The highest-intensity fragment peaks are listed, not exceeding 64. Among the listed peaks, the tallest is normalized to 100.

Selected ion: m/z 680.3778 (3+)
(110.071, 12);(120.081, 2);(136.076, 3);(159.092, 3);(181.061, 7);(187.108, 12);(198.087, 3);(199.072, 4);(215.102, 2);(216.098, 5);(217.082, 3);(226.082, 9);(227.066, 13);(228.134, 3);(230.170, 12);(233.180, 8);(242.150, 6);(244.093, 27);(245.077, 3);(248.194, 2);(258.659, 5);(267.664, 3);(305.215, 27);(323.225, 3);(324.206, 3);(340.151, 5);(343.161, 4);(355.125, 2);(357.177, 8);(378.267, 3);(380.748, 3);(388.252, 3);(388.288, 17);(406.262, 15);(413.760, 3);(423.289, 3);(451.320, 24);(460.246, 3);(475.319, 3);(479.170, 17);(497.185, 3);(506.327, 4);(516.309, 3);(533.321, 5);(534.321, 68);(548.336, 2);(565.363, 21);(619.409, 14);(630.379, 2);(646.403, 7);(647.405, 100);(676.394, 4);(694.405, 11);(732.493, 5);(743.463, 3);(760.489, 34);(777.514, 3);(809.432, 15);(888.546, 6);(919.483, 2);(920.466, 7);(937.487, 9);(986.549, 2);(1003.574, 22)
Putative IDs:
1. (tmtpro)-TQLLQDVQDENK(tmtpro) (secure)
PTMs: a TMTpro tag on the N-terminus and a TMTpro tag on K12; Monoisotopic mass: 2038.1192 Da; Precursor mass error: -3.7 ppm; Bonds covered: 11 of 11; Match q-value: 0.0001; Species: Homo sapiens; Measured neutral mass: 2038.112 Da
Peak annotations:
(110.071, 12) = ?;(120.081, 2) = ?;(136.076, 3) = ?;(159.092, 3) = ?;(181.061, 7) = ?;(187.108, 12) = int. DV-CO;(198.087, 3) = ?;(199.072, 4) = ?;(215.102, 2) = int. DV;(216.098, 5) = int. QD-CO;(217.082, 3) = int. DE-CO;(226.082, 9) = ?;(227.066, 13) = int. DE-H2O;(228.134, 3) = int. VQ;(230.170, 12) = ?;(233.180, 8) = ?;(242.150, 6) = int. QL;(244.093, 27) = int. QD;(245.077, 3) = int. DE;(248.194, 2) = ?;(258.659, 5) = ?;(267.664, 3) = ?;(305.215, 27) = whole tag;(323.225, 3) = ?;(324.206, 3) = ?;(340.151, 5) = ?;(343.161, 4) = int. QDV;(355.125, 2) = ?;(357.177, 8) = int. LQD;(378.267, 3) = a1;(380.748, 3) = ?;(388.252, 3) = ?;(388.288, 17) = ?;(406.262, 15) = b1;(413.760, 3) = ?;(423.289, 3) = ?;(451.320, 24) = y1;(460.246, 3) = y5-H2O^2;(475.319, 3) = ?;(479.170, 17) = ?;(497.185, 3) = ?;(506.327, 4) = a2;(516.309, 3) = b2-H2O;(533.321, 5) = ?;(534.321, 68) = b2;(548.336, 2) = y2-NH3;(565.363, 21) = y2;(619.409, 14) = a3;(630.379, 2) = b3-NH3;(646.403, 7) = ?;(647.405, 100) = b3;(676.394, 4) = y3-H2O;(694.405, 11) = y3;(732.493, 5) = a4;(743.463, 3) = b4-NH3;(760.489, 34) = b4;(777.514, 3) = ?;(809.432, 15) = y4;(888.546, 6) = b5;(919.483, 2) = y5-H2O;(920.466, 7) = y5-NH3;(937.487, 9) = y5;(986.549, 2) = b6-NH3;(1003.574, 22) = b6

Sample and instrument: The analysed material came from Homo sapiens. Recorded for this sample: strain: LNCaP; material: nuclear lysate. Proteins were proteolysed with trypsin. Which instrument and fragmentation? Orbitrap Exploris 480 and HCD.